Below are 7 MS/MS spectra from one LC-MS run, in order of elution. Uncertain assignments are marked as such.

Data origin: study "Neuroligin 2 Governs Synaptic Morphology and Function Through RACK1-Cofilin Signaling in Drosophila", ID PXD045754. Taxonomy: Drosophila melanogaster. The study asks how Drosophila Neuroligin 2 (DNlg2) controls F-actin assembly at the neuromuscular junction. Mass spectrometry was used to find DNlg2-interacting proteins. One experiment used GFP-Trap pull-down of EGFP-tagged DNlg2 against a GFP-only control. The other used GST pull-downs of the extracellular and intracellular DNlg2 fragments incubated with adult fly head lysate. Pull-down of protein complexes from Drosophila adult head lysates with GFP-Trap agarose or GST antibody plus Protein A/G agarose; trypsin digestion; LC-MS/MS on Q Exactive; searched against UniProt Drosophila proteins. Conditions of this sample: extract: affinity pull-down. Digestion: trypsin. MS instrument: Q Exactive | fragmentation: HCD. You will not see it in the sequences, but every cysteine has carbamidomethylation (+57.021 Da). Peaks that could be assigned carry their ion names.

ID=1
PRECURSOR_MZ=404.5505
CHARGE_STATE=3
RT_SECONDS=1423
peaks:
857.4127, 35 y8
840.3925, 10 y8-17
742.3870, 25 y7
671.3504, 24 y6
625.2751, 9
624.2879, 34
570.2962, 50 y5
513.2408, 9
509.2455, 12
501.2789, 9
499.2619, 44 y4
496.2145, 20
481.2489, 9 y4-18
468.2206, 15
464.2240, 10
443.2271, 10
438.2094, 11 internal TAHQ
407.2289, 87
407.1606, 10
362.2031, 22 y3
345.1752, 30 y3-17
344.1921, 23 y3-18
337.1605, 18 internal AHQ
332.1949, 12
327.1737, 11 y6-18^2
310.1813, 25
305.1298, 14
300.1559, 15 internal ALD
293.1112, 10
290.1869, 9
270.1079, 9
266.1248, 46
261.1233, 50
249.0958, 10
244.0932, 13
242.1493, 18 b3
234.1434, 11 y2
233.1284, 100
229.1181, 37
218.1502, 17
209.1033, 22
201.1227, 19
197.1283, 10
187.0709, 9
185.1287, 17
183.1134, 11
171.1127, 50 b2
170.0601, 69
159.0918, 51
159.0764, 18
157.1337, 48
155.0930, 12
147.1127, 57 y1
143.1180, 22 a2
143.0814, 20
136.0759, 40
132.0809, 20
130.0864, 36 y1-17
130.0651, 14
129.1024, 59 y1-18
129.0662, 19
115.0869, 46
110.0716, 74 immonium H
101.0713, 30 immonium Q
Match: LGALDATAHQSK
Match probability: 99%
Could also be: nothing close

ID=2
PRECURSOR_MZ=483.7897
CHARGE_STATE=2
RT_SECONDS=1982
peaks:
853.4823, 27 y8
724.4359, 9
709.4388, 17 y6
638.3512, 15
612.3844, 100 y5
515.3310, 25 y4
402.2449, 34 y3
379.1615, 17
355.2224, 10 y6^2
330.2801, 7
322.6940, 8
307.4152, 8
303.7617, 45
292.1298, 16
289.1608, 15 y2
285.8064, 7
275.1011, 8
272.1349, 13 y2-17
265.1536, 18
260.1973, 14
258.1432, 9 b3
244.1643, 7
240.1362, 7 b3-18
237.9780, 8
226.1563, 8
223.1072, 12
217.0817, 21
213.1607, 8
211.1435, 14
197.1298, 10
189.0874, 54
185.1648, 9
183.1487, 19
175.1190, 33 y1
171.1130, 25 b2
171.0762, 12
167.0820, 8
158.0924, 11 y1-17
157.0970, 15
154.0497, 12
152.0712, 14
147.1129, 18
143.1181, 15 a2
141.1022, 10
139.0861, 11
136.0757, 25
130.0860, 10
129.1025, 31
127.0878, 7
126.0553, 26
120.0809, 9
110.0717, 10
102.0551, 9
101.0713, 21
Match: IGSPPIINR
Match probability: 99%
Could also be: nothing close

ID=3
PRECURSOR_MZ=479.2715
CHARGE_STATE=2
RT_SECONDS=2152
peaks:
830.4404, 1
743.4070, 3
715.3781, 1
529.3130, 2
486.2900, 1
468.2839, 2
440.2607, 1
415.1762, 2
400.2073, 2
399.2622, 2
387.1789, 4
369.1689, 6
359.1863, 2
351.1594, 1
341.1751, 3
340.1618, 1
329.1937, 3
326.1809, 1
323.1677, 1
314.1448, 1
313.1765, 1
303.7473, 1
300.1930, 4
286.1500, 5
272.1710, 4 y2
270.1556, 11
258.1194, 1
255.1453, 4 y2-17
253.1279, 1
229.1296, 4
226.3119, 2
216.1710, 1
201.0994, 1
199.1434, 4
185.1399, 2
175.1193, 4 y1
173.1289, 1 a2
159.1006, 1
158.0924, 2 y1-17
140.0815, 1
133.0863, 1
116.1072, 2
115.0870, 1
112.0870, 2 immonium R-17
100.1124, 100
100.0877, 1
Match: TVADSLVPR
Match probability: 65%
Could also be: nothing close

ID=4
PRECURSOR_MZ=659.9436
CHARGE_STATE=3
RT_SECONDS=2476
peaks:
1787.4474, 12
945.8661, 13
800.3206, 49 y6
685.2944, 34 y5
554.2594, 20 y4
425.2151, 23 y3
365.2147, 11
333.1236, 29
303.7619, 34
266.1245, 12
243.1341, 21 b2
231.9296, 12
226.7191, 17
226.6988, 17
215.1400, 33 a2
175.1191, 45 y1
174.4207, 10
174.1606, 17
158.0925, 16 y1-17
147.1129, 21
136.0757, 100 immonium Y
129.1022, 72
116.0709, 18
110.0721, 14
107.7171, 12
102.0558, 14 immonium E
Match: LENDDSNYNIDMESYR
Match probability: 90%
Could also be: nothing close

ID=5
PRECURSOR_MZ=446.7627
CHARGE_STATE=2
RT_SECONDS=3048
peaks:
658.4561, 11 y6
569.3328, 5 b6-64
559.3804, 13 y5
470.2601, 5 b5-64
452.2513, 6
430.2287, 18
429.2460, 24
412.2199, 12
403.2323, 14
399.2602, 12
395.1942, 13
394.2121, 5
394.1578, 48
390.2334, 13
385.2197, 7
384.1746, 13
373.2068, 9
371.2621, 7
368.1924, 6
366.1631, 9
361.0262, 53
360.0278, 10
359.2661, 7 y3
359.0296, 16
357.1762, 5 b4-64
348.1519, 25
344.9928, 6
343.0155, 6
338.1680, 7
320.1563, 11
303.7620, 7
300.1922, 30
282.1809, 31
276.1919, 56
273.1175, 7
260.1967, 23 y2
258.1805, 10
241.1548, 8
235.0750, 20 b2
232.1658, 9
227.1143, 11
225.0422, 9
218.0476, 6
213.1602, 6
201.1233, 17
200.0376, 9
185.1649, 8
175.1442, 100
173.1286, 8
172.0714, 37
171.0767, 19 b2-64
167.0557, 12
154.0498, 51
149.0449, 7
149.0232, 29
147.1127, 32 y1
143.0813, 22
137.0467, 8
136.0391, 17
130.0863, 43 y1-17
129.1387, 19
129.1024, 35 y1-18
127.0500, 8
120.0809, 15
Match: SM[Oxidation]VSLVIK
Match probability: 90%
Could also be: nothing close

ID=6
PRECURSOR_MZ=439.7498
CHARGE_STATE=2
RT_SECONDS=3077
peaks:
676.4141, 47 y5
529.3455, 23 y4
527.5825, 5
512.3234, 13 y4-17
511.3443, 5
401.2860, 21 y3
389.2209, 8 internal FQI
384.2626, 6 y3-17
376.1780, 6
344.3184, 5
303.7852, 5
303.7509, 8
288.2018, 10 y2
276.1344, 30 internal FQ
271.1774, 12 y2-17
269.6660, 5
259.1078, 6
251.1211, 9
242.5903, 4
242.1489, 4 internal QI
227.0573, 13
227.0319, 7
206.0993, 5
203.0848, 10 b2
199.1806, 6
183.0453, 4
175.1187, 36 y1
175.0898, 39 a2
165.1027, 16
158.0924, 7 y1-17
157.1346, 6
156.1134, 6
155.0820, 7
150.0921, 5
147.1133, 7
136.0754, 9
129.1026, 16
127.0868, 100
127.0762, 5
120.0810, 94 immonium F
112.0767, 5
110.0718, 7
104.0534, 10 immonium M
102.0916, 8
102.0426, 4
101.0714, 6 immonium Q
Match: AMFQIIR
Match probability: 99%
Could also be: nothing close

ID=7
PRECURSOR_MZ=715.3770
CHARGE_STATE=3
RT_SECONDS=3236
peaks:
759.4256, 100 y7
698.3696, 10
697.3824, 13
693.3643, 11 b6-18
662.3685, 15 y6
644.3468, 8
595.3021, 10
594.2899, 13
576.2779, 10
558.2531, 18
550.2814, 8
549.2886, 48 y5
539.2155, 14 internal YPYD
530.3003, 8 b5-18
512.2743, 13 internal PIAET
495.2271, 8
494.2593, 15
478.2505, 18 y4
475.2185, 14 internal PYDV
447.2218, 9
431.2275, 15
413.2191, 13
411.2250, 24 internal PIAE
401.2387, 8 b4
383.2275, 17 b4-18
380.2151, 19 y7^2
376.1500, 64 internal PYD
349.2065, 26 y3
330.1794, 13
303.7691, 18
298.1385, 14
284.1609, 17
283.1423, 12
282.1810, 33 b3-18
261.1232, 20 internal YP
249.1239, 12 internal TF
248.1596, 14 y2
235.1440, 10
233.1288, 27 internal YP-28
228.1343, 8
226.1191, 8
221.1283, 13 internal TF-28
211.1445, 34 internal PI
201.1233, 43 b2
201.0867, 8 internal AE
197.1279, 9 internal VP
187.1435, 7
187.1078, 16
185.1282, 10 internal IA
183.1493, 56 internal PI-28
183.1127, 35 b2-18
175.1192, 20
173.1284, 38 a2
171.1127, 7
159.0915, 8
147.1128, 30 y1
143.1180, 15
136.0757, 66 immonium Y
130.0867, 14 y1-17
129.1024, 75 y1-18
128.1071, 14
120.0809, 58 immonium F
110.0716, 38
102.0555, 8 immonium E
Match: VTVTFYPYDVTVPIAETTK
Match probability: 99%
Could also be: nothing close